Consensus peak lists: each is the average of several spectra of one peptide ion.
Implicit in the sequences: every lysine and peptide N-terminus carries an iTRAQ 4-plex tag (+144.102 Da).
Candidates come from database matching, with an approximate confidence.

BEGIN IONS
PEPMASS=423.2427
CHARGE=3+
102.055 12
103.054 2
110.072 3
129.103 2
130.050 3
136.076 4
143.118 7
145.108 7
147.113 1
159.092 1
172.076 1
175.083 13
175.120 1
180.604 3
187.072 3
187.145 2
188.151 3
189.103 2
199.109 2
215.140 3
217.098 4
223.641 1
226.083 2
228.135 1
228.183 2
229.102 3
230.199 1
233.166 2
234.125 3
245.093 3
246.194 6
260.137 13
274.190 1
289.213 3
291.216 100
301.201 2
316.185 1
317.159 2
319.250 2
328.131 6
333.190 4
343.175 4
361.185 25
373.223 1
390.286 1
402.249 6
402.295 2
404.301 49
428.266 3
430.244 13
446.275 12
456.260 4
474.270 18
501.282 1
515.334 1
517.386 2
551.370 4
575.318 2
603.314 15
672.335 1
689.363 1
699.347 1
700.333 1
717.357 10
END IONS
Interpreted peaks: 291.216 = y1 +K, 404.301 = y2 +L, 551.370 = y3 +F, 260.137 = b1 +D, 361.185 = b2 +T, 474.270 = b3 +L, 603.314 = b4 +E, 717.357 = b5 +N, 274.190 = y1-NH3, 343.175 = b2-H2O, 456.260 = b3-H2O, 699.347 = b5-H2O, 700.333 = b5-NH3, 333.190 = a2, 446.275 = a3, 575.318 = a4, 689.363 = a5, 187.145 = internal TL-CO, 215.140 = internal TL, 102.055 = imm. E, 145.108 = whole tag
Proposed peptide: DTLENFLK, very high
Modifications: only the fixed ones; Molecular formula: C52[13C]6H94N12[15N]2O17; Calculated monoisotopic mass: 1266.7063 Da; Order not fixed by the main ion series: none

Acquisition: This one is from Plasmodium falciparum. Dissociation method: HCD.